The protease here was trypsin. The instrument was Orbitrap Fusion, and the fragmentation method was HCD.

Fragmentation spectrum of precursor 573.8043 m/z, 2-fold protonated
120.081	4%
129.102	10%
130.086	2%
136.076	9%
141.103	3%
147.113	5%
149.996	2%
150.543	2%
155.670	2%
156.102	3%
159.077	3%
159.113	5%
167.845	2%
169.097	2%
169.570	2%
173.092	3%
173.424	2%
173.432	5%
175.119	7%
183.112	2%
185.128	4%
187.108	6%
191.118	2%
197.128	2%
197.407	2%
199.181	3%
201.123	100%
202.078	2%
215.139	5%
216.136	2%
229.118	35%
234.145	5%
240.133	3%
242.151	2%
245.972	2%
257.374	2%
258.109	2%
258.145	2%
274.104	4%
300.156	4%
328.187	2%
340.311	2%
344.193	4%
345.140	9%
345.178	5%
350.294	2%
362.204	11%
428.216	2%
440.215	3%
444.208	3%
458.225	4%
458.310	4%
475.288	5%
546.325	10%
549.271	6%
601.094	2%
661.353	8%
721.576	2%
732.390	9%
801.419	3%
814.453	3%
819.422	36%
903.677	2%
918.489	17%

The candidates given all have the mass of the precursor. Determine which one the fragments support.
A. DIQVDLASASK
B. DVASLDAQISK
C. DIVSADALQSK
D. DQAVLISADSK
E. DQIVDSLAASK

C (DIVSADALQSK).

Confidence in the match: 0.99
Fragment annotation:
y1-H2O: 129.102
y1-NH3: 130.086
y1: 147.113
internal SA: 159.077
internal VS-CO: 159.113
internal VS-H2O: 169.097
internal AL: 185.128
internal VS: 187.108
a2: 201.123
y2-H2O: 216.136
b2: 229.118
y2: 234.145
internal VSA-H2O: 240.133
internal LQ: 242.151
internal ADA: 258.109
internal VSA: 258.145
internal SAD: 274.104
internal DAL: 300.156
b3: 328.187
y3-H2O: 344.193
internal SADA: 345.140
y3-NH3: 345.178
y3: 362.204
internal DALQ: 428.216
y4: 475.288
y5: 546.325
y6: 661.353
y7: 732.390
y8: 819.422
y9: 918.489